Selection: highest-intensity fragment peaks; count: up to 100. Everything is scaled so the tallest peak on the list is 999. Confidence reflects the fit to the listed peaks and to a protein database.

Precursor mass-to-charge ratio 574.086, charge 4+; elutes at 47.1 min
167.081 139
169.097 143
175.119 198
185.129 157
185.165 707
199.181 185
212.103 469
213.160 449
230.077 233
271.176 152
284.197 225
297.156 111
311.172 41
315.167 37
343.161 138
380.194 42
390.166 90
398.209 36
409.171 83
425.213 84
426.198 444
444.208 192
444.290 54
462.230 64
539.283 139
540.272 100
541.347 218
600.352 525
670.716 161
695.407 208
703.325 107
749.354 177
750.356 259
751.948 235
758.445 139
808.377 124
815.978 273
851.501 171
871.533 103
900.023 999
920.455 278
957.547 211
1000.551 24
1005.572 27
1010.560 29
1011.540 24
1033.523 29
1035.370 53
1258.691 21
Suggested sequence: VIAPNPAQLQGQRGPPKPGIVR
Confidence in the match: almost certain
PTMs: none; Monoisotopic mass: 2292.3179 Da; Bonds covered: 10 of 21; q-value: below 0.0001; Source protein: Transcriptional repressor p66-beta (Gatad2b, Q8VHR5); Protein positions: 266-287; Measured neutral mass: 2292.315 Da; Stretches of unproven order: V1-I2, P4-N5, Q10-K17, G19-V21
Labelled peaks: y1 at 175.119; y4 at 444.290; y5 at 541.347; y5^2 at 271.176; y13^2 at 695.407; y14^2 at 751.948; y15^2 at 815.978; y16^2 at 851.501; y17^2 at 900.023; y17^3 at 600.352; y19^2 at 1005.572; y19^3 at 670.716; b2 at 213.160; b3 at 284.197; a2 at 185.165; int. AP at 169.097; int. IA at 185.129; int. PN at 212.103; int. PAQ at 297.156; int. APNP at 380.194

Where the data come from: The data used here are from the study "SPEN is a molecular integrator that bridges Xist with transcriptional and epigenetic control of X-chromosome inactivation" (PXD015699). The biological source of the sample is Mus musculus. Proteolytic enzyme: trypsin. Instrument and fragmentation method: Q Exactive HF-X, HCD.